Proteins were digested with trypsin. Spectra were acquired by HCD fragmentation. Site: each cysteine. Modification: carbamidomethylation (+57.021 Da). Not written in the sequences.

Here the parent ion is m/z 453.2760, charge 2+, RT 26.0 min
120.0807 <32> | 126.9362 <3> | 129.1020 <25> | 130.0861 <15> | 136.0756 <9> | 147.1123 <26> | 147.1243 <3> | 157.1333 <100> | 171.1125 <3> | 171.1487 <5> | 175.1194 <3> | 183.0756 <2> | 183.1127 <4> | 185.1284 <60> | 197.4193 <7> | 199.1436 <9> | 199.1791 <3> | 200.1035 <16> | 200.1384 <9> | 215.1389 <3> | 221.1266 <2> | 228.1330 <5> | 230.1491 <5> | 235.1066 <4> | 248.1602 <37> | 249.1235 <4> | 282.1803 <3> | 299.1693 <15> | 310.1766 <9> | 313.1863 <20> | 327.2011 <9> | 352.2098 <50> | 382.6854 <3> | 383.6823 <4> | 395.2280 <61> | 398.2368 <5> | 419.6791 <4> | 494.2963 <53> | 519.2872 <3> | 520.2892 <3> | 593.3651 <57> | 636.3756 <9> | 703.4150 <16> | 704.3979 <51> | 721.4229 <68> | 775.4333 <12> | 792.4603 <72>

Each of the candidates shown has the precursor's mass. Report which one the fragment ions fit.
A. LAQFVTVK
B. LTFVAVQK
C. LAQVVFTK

The peptide is LAQVVFTK (C).

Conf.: 99%
Peak assignments:
- F immonium, 120.08
- y1-H2O, 129.10
- y1-NH3, 130.09
- y1, 147.11
- a2, 157.13
- internal VV-CO, 171.15
- b2, 185.13
- internal VV, 199.14
- internal AQ, 200.10
- internal QV-CO, 200.14
- internal FT-CO, 221.13
- internal QV, 228.13
- y2-H2O, 230.15
- y2, 248.16
- internal FT, 249.12
- internal AQV, 299.17
- b3, 313.19
- internal QVV, 327.20
- y6-H2O++, 352.21
- y3, 395.23
- internal AQVV, 398.24
- y4, 494.30
- y5, 593.37
- y6-H2O, 703.42
- y6-NH3, 704.40
- y6, 721.42
- y7-NH3, 775.43
- y7, 792.46